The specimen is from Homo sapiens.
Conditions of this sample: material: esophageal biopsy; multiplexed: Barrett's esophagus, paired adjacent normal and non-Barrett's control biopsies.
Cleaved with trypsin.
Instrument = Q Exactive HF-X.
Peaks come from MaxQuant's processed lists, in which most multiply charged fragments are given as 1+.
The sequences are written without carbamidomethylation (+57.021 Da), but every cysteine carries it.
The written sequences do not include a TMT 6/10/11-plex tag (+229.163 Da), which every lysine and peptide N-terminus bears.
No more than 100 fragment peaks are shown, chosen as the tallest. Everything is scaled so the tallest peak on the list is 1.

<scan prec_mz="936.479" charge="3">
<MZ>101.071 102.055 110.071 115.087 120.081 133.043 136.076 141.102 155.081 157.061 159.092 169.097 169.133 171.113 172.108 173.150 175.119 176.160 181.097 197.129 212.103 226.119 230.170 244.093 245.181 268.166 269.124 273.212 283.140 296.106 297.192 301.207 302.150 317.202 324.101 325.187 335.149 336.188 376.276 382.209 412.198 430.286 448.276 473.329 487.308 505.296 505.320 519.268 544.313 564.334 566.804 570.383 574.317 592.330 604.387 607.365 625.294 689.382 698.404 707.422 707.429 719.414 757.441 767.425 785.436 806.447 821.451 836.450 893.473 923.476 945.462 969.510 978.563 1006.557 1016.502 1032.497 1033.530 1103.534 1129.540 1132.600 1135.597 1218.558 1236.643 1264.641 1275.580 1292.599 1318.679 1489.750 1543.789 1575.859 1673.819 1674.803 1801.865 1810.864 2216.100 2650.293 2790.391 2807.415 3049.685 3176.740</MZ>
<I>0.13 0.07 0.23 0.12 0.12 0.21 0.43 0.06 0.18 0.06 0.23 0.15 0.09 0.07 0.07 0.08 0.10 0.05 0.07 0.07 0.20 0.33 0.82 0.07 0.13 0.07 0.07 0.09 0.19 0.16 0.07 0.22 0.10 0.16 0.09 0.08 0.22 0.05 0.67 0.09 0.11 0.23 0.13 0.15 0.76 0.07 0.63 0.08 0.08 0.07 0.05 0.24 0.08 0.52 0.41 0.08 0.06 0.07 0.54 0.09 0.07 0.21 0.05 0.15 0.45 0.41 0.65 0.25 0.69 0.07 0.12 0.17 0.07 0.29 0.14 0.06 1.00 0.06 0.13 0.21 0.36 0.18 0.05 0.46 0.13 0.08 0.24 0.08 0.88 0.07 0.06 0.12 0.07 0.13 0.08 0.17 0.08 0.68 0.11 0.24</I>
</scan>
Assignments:
immonium Q	101.071
immonium E	102.055
immonium F	120.081
immonium C(cam)	133.043
immonium W	159.092
y1	175.119
intact tag	230.170
a1	273.212
b1	301.207
PFG internal	302.150
y2	335.149
PQW internal	412.198
b2	448.276
b3	505.296
a4	564.334
y7^2+	566.804
b4-H2O	574.317
b4	592.330
b5	689.382
y4	821.451
b6	836.450
b7	893.473
a8	978.563
b8	1006.557
y6-NH3	1016.502
y6	1033.530
y7	1132.600
b9	1135.597
a10	1236.643
b10	1264.641
y8	1318.679
b12	1489.750
y10	1543.789
y12	1801.865
y16	2216.100
p	2807.415
Likeliest peptide: AFGSPFGLEEPQWVPDKECR
Reliability: firm
Elemental formula: C122[13C]8H193N29[15N]2O36S
Calculated mass: 2806.4154 Da
Matched intensity: 47%
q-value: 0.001
Protein match: Zinc finger FYVE domain-containing protein 21 (ZFYVE21, Q9BQ24)
Location: 29-48
Species: Homo sapiens
Measured neutral mass: 2806.415 Da